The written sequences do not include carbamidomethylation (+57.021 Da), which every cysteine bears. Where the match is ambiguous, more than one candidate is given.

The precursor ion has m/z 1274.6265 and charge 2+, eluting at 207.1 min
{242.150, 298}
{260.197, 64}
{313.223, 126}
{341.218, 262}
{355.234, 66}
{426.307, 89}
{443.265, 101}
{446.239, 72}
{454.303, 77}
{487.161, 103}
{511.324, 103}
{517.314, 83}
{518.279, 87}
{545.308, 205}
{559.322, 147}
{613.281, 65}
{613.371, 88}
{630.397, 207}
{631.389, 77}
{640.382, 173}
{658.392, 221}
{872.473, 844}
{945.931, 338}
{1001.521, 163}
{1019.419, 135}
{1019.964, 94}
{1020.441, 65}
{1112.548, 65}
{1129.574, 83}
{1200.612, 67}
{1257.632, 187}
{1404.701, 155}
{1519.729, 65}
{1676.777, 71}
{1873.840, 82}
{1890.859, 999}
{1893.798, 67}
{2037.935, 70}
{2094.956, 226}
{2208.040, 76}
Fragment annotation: y2 at 260.197, y4 at 518.279, y8 at 872.473, y9 at 1001.521, y10 at 1129.574, y11 at 1200.612, y12 at 1257.632, y13 at 1404.701, y14 at 1519.729, y17 at 1890.859, y17++ at 945.931, y18 at 2037.935, y19 at 2094.956, y20 at 2208.040, b3 at 242.150, b4 at 341.218, b5 at 454.303, b6 at 511.324, b7 at 658.392, b16 at 1676.777, y10-NH3 at 1112.548, y17-NH3 at 1873.840, b7-H2O at 640.382, a4 at 313.223, a5 at 426.307, a7 at 630.397, internal PCND at 487.161, internal PGSLEE at 613.281
Leading candidate: GLAVLGFPCNDFGAQEPGSLEEIK (confidence 99%)
Elemental formula: C113H174N28O37S
Precursor mass error: +2.7 ppm
Backbone bonds with an ion: 14 of 23

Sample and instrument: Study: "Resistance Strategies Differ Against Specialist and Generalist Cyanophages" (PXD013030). The sample: organism: Synechococcus; treatment: cyanophage infection. Cleavage enzyme: trypsin. The peptide ions were fragmented by HCD; the mass spectrometer was Q Exactive.